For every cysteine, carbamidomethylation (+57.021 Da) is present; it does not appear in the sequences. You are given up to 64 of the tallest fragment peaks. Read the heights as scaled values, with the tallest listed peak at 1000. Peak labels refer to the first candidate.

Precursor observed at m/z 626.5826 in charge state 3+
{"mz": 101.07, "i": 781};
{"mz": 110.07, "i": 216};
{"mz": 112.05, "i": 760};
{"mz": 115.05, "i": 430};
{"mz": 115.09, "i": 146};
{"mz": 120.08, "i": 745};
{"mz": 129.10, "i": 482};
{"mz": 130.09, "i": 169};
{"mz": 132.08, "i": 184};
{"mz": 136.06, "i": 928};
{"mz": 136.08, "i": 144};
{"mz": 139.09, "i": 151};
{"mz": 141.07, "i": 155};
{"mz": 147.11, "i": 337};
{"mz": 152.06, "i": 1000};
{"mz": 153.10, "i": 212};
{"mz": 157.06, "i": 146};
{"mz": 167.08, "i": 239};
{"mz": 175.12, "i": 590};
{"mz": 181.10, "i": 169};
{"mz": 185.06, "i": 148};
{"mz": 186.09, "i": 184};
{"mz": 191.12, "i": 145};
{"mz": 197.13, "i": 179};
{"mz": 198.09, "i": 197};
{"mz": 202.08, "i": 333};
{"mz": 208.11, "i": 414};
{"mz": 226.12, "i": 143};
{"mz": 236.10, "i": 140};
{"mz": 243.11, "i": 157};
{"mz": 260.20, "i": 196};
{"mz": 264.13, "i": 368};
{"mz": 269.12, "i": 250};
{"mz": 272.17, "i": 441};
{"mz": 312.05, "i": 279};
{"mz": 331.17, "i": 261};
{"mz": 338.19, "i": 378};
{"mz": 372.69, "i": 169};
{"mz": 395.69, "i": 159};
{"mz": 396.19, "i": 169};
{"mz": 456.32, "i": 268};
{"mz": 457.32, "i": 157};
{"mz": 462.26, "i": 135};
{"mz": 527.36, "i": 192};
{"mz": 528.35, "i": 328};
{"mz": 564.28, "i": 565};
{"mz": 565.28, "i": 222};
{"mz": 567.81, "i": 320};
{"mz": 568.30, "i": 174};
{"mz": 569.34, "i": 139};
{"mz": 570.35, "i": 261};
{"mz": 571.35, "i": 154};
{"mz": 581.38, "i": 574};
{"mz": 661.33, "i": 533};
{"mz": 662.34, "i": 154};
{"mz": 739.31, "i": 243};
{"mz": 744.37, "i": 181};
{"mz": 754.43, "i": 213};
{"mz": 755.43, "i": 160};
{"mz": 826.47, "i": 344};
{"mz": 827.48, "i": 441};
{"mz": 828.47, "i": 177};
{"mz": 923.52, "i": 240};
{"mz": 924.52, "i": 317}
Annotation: immonium H (110.07), a1 (129.10), y1 (175.12), b3^2 (236.10), y2 (272.17), y5-98 (568.30), b10^2 (754.43), y6 (826.47), b6 (924.52)
Putative peptide: RM[Oxidation]S[Phospho]RCHQCQS[Phospho]VPR - highly likely
Calculated monoisotopic mass: 1876.7046 Da
Intensity explained: 15%
Bond coverage: 6 of 12
Precursor neutral mass: 1876.726 Da

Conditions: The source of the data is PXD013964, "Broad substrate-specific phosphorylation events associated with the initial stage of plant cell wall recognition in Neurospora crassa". The material is from Neurospora crassa. What were the spectra measured on? Q Exactive. Low-resolution MS/MS; allow 0.5 m/z on fragment masses.